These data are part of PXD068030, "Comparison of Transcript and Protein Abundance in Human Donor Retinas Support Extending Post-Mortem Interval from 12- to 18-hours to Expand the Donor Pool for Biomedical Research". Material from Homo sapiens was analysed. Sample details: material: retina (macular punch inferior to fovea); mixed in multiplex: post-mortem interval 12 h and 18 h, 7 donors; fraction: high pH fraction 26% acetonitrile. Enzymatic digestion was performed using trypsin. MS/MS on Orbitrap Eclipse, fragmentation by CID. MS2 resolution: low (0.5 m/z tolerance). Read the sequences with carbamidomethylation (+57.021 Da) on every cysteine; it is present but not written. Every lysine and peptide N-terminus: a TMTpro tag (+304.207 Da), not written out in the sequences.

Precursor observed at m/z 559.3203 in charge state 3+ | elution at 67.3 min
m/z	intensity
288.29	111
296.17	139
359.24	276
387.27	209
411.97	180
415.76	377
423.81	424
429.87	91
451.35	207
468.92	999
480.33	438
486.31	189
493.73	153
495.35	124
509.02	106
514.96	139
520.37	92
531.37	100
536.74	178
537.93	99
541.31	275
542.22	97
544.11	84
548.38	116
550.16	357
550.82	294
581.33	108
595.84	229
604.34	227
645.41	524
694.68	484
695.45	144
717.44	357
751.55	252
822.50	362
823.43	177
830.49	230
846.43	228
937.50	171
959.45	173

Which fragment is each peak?
288.29  y2
359.24  y6²⁺
387.27  y3
415.76  y7²⁺
423.81  b5²⁺
480.33  y8²⁺ or b6²⁺
486.31  y4
536.74  y9²⁺
595.84  b8²⁺
604.34  b3
645.41  b9²⁺
694.68  b10²⁺
717.44  y6 or b4
751.55  b11²⁺
830.49  y7
846.43  b5
959.45  y8 or b6

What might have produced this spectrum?
GNQLEICAVVLR
Confidence: very strong, 99%